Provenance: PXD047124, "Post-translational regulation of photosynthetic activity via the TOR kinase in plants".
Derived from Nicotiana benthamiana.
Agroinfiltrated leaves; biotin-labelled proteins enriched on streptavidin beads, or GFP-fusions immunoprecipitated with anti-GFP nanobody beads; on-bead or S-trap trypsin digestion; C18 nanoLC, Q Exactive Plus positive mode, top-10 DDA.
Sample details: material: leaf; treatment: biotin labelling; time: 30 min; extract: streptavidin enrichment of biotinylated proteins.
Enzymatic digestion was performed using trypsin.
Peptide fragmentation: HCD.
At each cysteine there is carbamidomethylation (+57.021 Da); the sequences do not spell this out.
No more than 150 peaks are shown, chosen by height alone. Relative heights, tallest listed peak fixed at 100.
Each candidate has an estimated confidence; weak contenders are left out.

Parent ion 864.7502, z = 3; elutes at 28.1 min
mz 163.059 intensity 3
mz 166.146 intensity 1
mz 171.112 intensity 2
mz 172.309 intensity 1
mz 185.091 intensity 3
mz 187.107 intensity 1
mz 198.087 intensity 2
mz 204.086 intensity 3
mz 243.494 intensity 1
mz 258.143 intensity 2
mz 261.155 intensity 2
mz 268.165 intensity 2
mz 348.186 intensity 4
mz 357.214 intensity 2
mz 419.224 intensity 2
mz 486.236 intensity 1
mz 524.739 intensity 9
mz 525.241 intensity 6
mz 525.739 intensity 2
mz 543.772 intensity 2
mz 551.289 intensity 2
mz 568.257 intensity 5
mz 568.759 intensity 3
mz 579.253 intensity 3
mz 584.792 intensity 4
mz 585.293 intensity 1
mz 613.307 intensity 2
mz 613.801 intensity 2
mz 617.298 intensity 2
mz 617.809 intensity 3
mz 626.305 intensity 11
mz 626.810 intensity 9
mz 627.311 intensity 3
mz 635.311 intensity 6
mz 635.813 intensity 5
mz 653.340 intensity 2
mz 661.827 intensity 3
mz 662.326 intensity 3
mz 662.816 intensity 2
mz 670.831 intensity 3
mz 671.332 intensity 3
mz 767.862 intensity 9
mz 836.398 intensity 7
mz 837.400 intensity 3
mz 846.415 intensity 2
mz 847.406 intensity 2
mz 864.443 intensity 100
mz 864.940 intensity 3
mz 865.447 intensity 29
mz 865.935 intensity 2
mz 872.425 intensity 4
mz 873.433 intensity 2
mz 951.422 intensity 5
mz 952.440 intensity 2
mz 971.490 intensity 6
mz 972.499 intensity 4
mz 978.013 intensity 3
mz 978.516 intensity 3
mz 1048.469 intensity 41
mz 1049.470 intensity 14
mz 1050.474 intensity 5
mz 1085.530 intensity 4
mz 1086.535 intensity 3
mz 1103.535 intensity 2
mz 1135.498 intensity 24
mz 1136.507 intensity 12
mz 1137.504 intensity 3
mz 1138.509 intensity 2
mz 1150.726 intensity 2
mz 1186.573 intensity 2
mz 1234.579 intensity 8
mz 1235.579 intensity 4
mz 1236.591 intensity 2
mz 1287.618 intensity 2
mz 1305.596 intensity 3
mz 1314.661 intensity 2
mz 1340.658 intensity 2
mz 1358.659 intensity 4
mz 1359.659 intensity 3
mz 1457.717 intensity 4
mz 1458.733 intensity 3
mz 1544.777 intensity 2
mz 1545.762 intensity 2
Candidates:
1) ATLAGHTGYVNTTAVSPDGSLCASGGK (0.99)
Calculated monoisotopic mass: 2591.2286 Da
Cleavages seen: 16 of 26
Order taken from the database: A1-A4, G5-H6, T7-Y9, G19-L21, G25-K27
Fragment ions:
* 261.155 = y3+
* 348.186 = y4+
* 419.224 = y5+
* 579.253 = y6+
* 836.398 = y9+
* 951.422 = y10+
* 1048.469 = y11+
* 524.739 = y11++
* 1135.498 = y12+
* 568.257 = y12++
* 1234.579 = y13+
* 1305.596 = y14+
* 357.214 = b4+
* 551.289 = b6+
* 872.425 = b9+
* 971.490 = b10+
* 1085.530 = b11+
* 1186.573 = b12+
* 1287.618 = b13+
* 1358.659 = b14+
* 1457.717 = b15+
* 1544.777 = b16+
* 187.107 = y2-NH3+
* 268.165 = b3-H2O+
* 584.792 = b12-H2O++
* 635.311 = b13-H2O++
* 1340.658 = b14-H2O+
* 670.831 = b14-H2O++
* 671.332 = b14-NH3++
* 171.112 = int. AV
* 185.091 = int. SP
* 258.143 = int. AVS
* 525.241 = y11++ 13C
* 525.739 = y11++ 13C2
* 568.759 = y12++ 13C
* 585.293 = b12-H2O++ 13C
* 635.813 = b13-H2O++ 13C
* 837.400 = y9+ 13C
* 873.433 = b9+ 13C
* 972.499 = b10+ 13C
* 1049.470 = y11+ 13C
* 1050.474 = y11+ 13C2
* 1086.535 = b11+ 13C
* 1136.507 = y12+ 13C
* 1137.504 = y12+ 13C2
* 1138.509 = y12+ 13C3
* 1235.579 = y13+ 13C
* 1236.591 = y13+ 13C2
* 1359.659 = b14+ 13C